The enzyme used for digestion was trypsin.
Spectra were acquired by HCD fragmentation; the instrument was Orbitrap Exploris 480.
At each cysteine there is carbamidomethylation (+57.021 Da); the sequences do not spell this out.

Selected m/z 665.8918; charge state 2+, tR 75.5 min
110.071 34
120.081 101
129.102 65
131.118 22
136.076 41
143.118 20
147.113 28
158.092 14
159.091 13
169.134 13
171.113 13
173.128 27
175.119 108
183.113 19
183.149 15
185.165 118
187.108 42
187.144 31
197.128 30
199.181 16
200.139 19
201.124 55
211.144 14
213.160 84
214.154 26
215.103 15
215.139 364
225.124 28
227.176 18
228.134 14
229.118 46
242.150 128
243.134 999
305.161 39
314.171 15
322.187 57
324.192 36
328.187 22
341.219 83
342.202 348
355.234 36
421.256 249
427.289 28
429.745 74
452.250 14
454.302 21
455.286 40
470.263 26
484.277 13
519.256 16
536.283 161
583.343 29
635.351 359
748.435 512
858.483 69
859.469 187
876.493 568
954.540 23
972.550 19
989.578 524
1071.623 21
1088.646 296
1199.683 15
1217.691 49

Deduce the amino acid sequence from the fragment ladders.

The precursor appears at m/z 665.8918 with charge 2+; its neutral mass is 1329.769 Da.

From a start of water plus a proton (19.018), the y ions read from the C-terminal end:
y1 175.119: +156.101 = R
y2 322.187: +147.068 = F
y3 421.256: +99.069 = V
y4 536.283: +115.027 = D
y5 635.351: +99.068 = V
y6 748.435: +113.084 = L/I
y7 876.493: +128.058 = Q
y8 989.578: +113.085 = L/I
y9 1088.646: +99.068 = V
y10 1217.691: +129.045 = E
From: last y ion; to: whole peptide (MH+); difference: 113.09 = L/I

b ladder as read from the N-terminus, with a proton (1.007) as the base:
b2 243.134: +242.127 = a gap that could be E + L/I, or K + N
b3 342.202: +99.068 = V
b4 455.286: +113.084 = L/I
b5 583.343: +128.057 = Q

Matched to LEVLQIVDVFR, 1329.766 Da calc. The mass differences alone cannot distinguish L from I.

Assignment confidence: 99%
Fragment ions:
* 175.119 = y1+
* 322.187 = y2+
* 421.256 = y3+
* 536.283 = y4+
* 635.351 = y5+
* 748.435 = y6+
* 876.493 = y7+
* 989.578 = y8+
* 1088.646 = y9+
* 1217.691 = y10+
* 243.134 = b2+
* 342.202 = b3+
* 455.286 = b4+
* 583.343 = b5+
* 158.092 = y1-NH3+
* 305.161 = y2-NH3+
* 519.256 = y4-NH3+
* 858.483 = y7-H2O+
* 859.469 = y7-NH3+
* 429.745 = y7-H2O++
* 972.550 = y8-NH3+
* 1071.623 = y9-NH3+
* 1199.683 = y10-H2O+
* 225.124 = b2-H2O+
* 324.192 = b3-H2O+
* 215.139 = a2+
* 427.289 = a4+
* 185.165 = internal VL-CO
* 187.108 = internal VD-CO
* 201.124 = internal EV-CO
* 213.160 = internal VL
* 214.154 = internal LQ-CO
* 215.103 = internal VD
* 229.118 = internal EV
* 242.150 = internal LQ
* 314.171 = internal VDV
* 328.187 = internal IVD
* 341.219 = internal VLQ
* 355.234 = internal LQI
* 454.302 = internal VLQI
* 470.263 = internal EVLQ
* 120.081 = immonium F